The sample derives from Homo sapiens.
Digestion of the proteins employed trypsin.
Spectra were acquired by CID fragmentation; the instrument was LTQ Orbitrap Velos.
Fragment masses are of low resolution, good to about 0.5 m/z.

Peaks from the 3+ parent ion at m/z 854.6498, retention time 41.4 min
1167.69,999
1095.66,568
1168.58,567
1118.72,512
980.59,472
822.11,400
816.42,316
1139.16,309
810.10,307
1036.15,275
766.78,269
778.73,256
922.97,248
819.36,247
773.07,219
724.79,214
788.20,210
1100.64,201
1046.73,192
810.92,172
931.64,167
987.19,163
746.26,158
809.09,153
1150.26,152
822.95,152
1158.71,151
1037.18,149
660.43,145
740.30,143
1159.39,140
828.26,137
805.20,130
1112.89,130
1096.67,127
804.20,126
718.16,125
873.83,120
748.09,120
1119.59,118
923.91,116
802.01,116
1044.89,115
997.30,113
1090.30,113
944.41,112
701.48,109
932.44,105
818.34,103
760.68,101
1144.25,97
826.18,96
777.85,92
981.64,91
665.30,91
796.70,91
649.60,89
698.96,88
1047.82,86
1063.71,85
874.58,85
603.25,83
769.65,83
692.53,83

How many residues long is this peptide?
Number of residues: 22.

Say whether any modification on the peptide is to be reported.
Yes, the following: phosphorylation on T11 and phosphorylation on T16.

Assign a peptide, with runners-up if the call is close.
DLGSTEDGDGT[+79.9663]DDFLT[+79.9663]DKEDEK
Confidence: 98%

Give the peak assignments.
603.25 [b6], 718.16 [b7 or y11²⁺], 810.10 [b15²⁺], 816.42 [y21³⁺], 822.11 [p-H3PO4³⁺], 922.97 [y15²⁺], 944.41 [y7], 980.59 [y16²⁺], 1044.89 [y17²⁺], 1095.66 [y18²⁺], 1118.72 [y20-H3PO4²⁺], 1139.16 [y19²⁺], 1167.69 [y20²⁺]